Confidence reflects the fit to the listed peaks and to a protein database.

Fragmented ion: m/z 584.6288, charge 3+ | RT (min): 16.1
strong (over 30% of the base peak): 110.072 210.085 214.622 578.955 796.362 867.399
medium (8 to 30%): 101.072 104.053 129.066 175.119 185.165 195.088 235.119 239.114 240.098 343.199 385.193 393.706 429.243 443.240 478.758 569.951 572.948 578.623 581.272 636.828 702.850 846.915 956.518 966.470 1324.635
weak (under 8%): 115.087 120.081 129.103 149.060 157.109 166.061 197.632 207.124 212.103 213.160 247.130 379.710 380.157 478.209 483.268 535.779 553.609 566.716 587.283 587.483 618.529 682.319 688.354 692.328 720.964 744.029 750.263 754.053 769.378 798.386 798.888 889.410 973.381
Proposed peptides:
1. RRDVMQVANTTMSSR, probability 99%
Modified residues: none
Chemical formula: C68H122N26O24S2
Precursor error: +4.5 ppm
Matched intensity: 49%
Bond coverage: 10 of 14
From protein: Insulin-like growth factor 1 receptor (IGF1R, P08069)
Order taken from the database: V4-Q6, M12-S14
Explained peaks:
  101.072 Q immonium
  104.053 M immonium
  157.109 b2^2
  175.119 y1
  214.622 b3^2
  385.193 b6-NH3^2
  393.706 b6^2
  443.240 b7^2
  478.758 b8^2
  535.779 b9^2
  578.623 p-H2O^3
  578.955 p-NH3^3
  581.272 y5
  636.828 b11^2
  682.319 y6
  769.378 b6-NH3
  796.362 y7
  798.386 y14^2
  798.888 y14^2 13C
  867.399 y8
  956.518 b8
  966.470 y9
  1324.635 y12

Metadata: The sample was taken from Homo sapiens. Sample details: strain: U2OS; material: cells; method: Q Exactive HF; fraction: F6. Proteolysis: trypsin. Ions fragmented via HCD.